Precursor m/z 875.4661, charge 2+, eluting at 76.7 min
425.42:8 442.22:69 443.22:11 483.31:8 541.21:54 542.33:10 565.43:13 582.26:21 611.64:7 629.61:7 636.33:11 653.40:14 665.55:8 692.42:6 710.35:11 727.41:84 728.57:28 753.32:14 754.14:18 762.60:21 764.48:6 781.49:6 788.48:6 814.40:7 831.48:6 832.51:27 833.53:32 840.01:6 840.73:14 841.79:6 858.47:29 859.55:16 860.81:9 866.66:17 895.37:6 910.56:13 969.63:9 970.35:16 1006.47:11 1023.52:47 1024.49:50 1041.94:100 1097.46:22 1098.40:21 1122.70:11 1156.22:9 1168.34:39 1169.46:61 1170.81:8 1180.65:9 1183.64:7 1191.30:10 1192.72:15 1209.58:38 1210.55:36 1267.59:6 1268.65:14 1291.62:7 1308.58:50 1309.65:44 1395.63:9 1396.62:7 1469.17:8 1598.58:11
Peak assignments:
442.22 y3 +C[Carbamidomethyl]EK[Label:13C(6)]
541.21 y4 +V
727.41 y5 +W
1097.46 y8 +QEI
1168.34 y9 +A
1267.59 y10 +V
1395.63 y11 +Q
762.60 y12²⁺ +Q
483.31 b4
582.26 b5 +V
653.40 b6 +A
781.49 b7 +Q
910.56 b8 +E
1023.52 b9 +I
1209.58 b10 +W
1308.58 b11 +V
710.35 y5-NH3
636.33 b6-NH3
764.48 b7-NH3
1006.47 b9-NH3
1291.62 b11-NH3
753.32 y12-H2O²⁺ or a7
866.66 precursor-H2O²⁺
443.22 y3 iso1
542.33 y4 iso1
728.57 y5 iso1
1210.55 b10 iso1
1309.65 b11 iso1
1396.62 y11 iso1
Suggested sequence: LIQQVAQEIWVC[Carbamidomethyl]EK[Label:13C(6)] - high, 99%
Mods: carbamidomethylation on C12 and a heavy SILAC label on K14
Monoisotopic mass: 1748.9227 Da
Intensity explained: 55%
Bonds covered: 10 of 13
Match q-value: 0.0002
Source protein: ATP-binding cassette sub-family F member 2 (Abcf2, Q99LE6)
Precursor neutral mass: 1748.918 Da

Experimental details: The biological material was derived from Mus musculus. Conditions of this sample: strain: TtT/GF; material: cultured cells; silac mix: vehicle (light) and TGFβ (heavy); fraction: fraction 5. Protease: trypsin. MS used: LTQ Orbitrap. Low-resolution MS/MS; allow 0.5 m/z on fragment masses.